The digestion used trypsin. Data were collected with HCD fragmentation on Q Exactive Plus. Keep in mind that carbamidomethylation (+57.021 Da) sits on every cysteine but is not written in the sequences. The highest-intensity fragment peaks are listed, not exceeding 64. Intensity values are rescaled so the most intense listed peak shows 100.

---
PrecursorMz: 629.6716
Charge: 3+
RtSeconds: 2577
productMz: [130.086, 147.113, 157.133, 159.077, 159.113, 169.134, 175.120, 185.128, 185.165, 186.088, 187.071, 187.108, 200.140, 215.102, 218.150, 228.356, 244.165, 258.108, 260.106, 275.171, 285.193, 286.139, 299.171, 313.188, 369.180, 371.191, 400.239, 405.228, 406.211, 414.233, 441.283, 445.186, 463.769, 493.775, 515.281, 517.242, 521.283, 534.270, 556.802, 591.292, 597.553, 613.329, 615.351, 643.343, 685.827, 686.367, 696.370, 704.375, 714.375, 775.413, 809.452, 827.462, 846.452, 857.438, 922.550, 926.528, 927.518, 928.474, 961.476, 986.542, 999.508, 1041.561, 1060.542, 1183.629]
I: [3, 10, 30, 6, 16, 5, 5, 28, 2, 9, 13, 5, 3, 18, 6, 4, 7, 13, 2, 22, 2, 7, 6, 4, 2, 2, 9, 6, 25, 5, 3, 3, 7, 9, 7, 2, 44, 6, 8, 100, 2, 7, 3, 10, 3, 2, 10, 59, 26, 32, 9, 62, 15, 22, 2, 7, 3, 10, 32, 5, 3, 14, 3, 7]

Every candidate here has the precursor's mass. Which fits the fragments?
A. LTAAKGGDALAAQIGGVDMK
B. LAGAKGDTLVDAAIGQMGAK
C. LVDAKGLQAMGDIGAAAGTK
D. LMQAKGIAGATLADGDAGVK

Option: B; peptide: LAGAKGDTLVDAAIGQMGAK. Ion types: b and y; matched: 2 for A, 24 for B, 1 for C and 1 for D.

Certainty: very high
Matched peaks:
| m/z | ion |
|---|---|
| 130.09 | y1-NH3 |
| 147.11 | y1 |
| 157.13 | a2 |
| 159.08 | internal-DA-CO |
| 185.13 | b2 |
| 186.09 | internal-GQ |
| 187.07 | internal-DA |
| 187.11 | internal-VD-CO |
| 200.14 | y2-H2O |
| 215.10 | internal-VD |
| 218.15 | y2 |
| 258.11 | internal-DAA |
| 260.11 | internal-QM |
| 275.17 | y3 |
| 285.19 | a4 |
| 286.14 | internal-VDA |
| 299.17 | internal-IGQ |
| 313.19 | b4 |
| 371.19 | internal-DAAI |
| 405.23 | b9-H2O²⁺ |
| 406.21 | y4 |
| 414.23 | b9²⁺ |
| 441.28 | b5 |
| 463.77 | b10²⁺ |
| 517.24 | y5-NH3 |
| 521.28 | b11²⁺ |
| 534.27 | y5 |
| 556.80 | b12²⁺ |
| 591.29 | y6 |
| 613.33 | b7 |
| 696.37 | b8-H2O |
| 704.38 | y7 |
| 714.38 | b8 |
| 775.41 | y8 |
| 809.45 | b9-H2O |
| 827.46 | b9 |
| 846.45 | y9 |
| 926.53 | b10 |
| 961.48 | y10 |
| 1041.56 | b11 |
| 1060.54 | y11 |
| 1183.63 | b13 |